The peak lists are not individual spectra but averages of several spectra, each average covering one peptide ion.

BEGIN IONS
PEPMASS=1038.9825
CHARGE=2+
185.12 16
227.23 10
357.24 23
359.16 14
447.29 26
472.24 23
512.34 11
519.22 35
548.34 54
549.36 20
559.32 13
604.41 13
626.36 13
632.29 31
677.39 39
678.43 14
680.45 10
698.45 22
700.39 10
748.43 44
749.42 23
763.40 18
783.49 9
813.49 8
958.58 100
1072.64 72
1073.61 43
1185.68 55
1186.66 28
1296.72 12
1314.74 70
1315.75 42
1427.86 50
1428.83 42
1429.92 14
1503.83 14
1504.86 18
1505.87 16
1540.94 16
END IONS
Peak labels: 447.29 y4; 548.34 y5; 677.39 y6; 748.43 y7; 958.58 y9; 1072.64 y10; 1185.68 y11; 1314.74 y12; 1427.86 y13; 1540.94 y14; 763.40 b6; 359.16 y3-17; 1296.72 y12-18; 519.22 b4-18; 632.29 b5-18; 549.36 y5 13C; 678.43 y6 13C; 749.42 y7 13C; 1073.61 y10 13C; 1186.66 y11 13C; 1315.75 y12 13C; 1428.83 y13 13C
Call: C[Carbamidomethyl]DC[Carbamidomethyl]TLLEINPLAETADNK (prob. 99%)
Modifications: carbamidomethylation on C1 and carbamidomethylation on C3 | Calculated mass: 2075.9504 Da | Matched intensity: 78% | Bond coverage: 10 of 17 | Order not fixed by the main ion series: C1-T4, P10-L11, A15-K18

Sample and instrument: The sample material stems from Zea mays. Acquired with HCD fragmentation. MS2 resolution: low (0.5 m/z tolerance).